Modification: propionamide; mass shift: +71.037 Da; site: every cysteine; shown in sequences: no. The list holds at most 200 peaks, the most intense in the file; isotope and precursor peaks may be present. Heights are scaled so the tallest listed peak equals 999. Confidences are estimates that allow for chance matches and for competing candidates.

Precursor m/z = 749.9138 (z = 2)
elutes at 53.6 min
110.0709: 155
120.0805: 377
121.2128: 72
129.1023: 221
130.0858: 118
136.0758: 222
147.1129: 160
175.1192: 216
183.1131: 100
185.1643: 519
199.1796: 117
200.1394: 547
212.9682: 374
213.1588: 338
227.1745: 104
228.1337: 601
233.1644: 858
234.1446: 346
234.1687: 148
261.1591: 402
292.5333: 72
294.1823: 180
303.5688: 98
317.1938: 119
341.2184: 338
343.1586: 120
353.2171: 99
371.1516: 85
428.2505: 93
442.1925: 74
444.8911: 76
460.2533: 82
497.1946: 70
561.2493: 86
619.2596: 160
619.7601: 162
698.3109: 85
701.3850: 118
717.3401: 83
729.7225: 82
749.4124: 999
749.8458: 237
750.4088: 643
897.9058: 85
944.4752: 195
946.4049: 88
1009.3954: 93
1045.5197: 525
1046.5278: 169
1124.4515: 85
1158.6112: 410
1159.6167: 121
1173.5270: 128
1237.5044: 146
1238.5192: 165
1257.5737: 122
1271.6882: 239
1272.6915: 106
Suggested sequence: NILLTNEQLE(me)AAR (prob. 90%)
Precursor mass error: -1.4 ppm
Matched intensity: 30%
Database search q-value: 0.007
Source protein: Sideroflexin-1 (SFXN1, Q5E9M8)
Neutral mass: 1497.813 Da
Fragment annotation: 175.1192 y1, 200.1394 a2, 228.1337 b2, 317.1938 y3, 341.2184 b3, 460.2533 y4, 701.3850 y6, 944.4752 y8, 1045.5197 y9, 1046.5278 y9 isotope, 1158.6112 y10, 1159.6167 y10 isotope, 1271.6882 y11, 1272.6915 y11 isotope

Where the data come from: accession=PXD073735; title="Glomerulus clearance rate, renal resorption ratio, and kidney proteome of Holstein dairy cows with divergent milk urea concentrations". Source organism: Bos taurus. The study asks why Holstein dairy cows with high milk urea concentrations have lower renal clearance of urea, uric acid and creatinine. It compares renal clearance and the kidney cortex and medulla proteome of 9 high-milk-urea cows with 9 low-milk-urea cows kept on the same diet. Sample details: strain: German Holstein; material: kidney cortex and medulla; medium: total mixed ration, 15% crude protein. Enzymatic digestion was performed using trypsin. The mass spectrometer used for acquisition was Q Exactive HF.